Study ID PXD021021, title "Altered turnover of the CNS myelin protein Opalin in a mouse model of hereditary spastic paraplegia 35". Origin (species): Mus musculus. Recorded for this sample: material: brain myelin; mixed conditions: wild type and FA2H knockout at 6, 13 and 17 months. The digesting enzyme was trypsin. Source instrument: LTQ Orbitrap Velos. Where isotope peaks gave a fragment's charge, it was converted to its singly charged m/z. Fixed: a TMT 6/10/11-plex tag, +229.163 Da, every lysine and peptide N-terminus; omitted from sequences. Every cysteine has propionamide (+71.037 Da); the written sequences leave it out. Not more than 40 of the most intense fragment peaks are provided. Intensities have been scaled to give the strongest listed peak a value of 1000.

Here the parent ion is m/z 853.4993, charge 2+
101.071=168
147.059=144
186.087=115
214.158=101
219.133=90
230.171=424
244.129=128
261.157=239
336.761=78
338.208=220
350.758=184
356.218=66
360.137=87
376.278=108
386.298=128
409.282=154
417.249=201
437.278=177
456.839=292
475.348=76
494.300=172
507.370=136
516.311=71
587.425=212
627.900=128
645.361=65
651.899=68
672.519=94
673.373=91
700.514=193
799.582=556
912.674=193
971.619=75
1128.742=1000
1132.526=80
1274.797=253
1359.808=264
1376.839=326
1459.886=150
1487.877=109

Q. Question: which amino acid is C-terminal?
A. Serine, written S.

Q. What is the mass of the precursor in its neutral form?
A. 1704.984 Da = 2 × (m/z − 1.00728).

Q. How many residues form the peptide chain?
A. 11 residues long.

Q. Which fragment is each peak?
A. 219.13 -> y2 | 587.43 -> b1 | 700.51 -> b2 | 799.58 -> b3 | 912.67 -> b4 | 507.37 -> b5++ | 1128.74 -> b6 | 651.90 -> b7++ | 1359.81 -> b8 | 1487.88 -> b9 | 672.52 -> a2 | 360.14 -> internal CGQ | 101.07 -> imm(Q) | 230.17 -> intact tag

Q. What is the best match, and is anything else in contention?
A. KIVITDCGQLS, near certain

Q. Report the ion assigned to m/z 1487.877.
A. The annotation at m/z 1487.877 is b9, which stands for the first 9 residues (KIVITDCGQ), charge 1+.

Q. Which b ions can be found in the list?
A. b1, b2, b3, b4, b5, b6, b7, b8 and b9.

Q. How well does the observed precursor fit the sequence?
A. That is an error of -0.6 ppm, since the calculated m/z is 853.4998.